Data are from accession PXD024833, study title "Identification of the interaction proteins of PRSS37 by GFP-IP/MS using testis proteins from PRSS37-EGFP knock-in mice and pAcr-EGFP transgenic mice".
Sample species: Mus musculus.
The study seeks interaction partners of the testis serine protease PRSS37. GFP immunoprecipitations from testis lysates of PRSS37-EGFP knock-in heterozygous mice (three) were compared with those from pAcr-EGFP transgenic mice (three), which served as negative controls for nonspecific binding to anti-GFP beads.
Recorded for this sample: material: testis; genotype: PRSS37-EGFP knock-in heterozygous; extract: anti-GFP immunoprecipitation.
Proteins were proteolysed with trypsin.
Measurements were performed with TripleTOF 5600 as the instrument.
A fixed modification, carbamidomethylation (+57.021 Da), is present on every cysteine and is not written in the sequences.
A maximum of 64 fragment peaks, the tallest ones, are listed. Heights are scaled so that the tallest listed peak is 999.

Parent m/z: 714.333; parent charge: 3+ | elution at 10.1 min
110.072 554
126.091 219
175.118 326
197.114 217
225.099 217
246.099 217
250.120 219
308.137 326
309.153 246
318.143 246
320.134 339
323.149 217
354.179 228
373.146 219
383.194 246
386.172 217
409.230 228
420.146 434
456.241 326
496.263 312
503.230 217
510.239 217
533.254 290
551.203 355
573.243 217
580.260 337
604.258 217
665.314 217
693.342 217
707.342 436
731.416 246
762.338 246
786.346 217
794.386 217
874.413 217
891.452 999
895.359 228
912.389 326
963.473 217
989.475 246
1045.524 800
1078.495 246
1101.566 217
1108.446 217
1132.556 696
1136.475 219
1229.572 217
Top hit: HSTPSNSSNPSGPPSPNSPHR [99%]
Modified residues: none; Formula: C87H133N31O33; Calculated monoisotopic mass: 2139.9682 Da; Bond coverage: 11 of 20; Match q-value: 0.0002; Organism: Mus musculus; Precursor neutral mass: 2139.977 Da; Order not shown by the fragments: H1-S2, T3-S5, N6-N9, G12-P13, P16-N17, P19-H20
What each peak is:
* 891.45 = y8
* 1045.52 = y10
* 1132.56 = y11
* 110.07 = imm. H
* 707.34 = y14-NH3 2+
* 175.12 = y1
* 308.14 = b3-H2O
* 912.39 = b9
* 496.26 = y4
* 354.18 = y6 2+
* 409.23 = y3
* 895.36 = b9-NH3
* 1136.48 = b12-NH3
* 225.10 = b2
* 510.24 = b5
* 794.39 = y7
* 874.41 = y8-NH3